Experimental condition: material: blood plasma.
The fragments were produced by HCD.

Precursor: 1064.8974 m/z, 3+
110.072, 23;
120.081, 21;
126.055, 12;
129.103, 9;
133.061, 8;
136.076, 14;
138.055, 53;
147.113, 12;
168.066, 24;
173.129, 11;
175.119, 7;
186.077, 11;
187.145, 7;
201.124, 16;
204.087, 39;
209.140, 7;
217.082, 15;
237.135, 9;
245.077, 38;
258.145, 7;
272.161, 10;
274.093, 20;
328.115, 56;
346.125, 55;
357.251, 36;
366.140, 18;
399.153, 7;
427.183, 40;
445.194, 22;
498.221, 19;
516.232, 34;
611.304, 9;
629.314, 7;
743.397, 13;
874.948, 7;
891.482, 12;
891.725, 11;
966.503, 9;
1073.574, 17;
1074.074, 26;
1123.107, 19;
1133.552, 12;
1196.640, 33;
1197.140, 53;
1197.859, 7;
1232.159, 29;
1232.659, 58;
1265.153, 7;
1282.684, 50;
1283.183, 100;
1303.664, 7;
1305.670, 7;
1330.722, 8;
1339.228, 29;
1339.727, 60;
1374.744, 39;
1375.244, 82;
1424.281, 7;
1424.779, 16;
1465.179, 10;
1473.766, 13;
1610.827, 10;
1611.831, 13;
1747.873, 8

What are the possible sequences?
DETVALTAFVTIALHHGLAVFQDEGAEPLK, 0.99

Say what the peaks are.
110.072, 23 [immonium H];
120.081, 21 [immonium F];
126.055, 12 [n/a];
129.103, 9 [y1-H2O];
133.061, 8 [n/a];
136.076, 14 [n/a];
138.055, 53 [n/a];
147.113, 12 [y1];
168.066, 24 [n/a];
173.129, 11 [internal TV-CO];
175.119, 7 [n/a];
186.077, 11 [n/a];
187.145, 7 [n/a];
201.124, 16 [internal TV];
204.087, 39 [n/a];
209.140, 7 [n/a];
217.082, 15 [a2];
237.135, 9 [n/a];
245.077, 38 [b2];
258.145, 7 [n/a];
272.161, 10 [internal TVA];
274.093, 20 [n/a];
328.115, 56 [b3-H2O];
346.125, 55 [b3];
357.251, 36 [y3];
366.140, 18 [n/a];
399.153, 7 [n/a];
427.183, 40 [b4-H2O];
445.194, 22 [b4];
498.221, 19 [b5-H2O];
516.232, 34 [b5];
611.304, 9 [b6-H2O];
629.314, 7 [b6];
743.397, 13 [y7];
874.948, 7 [n/a];
891.482, 12 [n/a];
891.725, 11 [n/a];
966.503, 9 [y18^2];
1073.574, 17 [y20^2];
1074.074, 26 [y20^2+i];
1123.107, 19 [y21^2];
1133.552, 12 [y10];
1196.640, 33 [y22^2];
1197.140, 53 [y22^2+i];
1197.859, 7 [n/a];
1232.159, 29 [y23^2];
1232.659, 58 [y23^2+i];
1265.153, 7 [n/a];
1282.684, 50 [y24^2];
1283.183, 100 [y24^2+i];
1303.664, 7 [y12];
1305.670, 7 [n/a];
1330.722, 8 [y25-NH3^2];
1339.228, 29 [y25^2];
1339.727, 60 [y25^2+i];
1374.744, 39 [y26^2];
1375.244, 82 [y26^2+i];
1424.281, 7 [y27^2];
1424.779, 16 [y27^2+i];
1465.179, 10 [n/a];
1473.766, 13 [y14];
1610.827, 10 [y15];
1611.831, 13 [y15+i];
1747.873, 8 [y16]

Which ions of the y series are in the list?
y1, y3, y7, y10, y12, y14, y15, y16, y18, y20, y21, y22, y23, y24, y25, y26 and y27.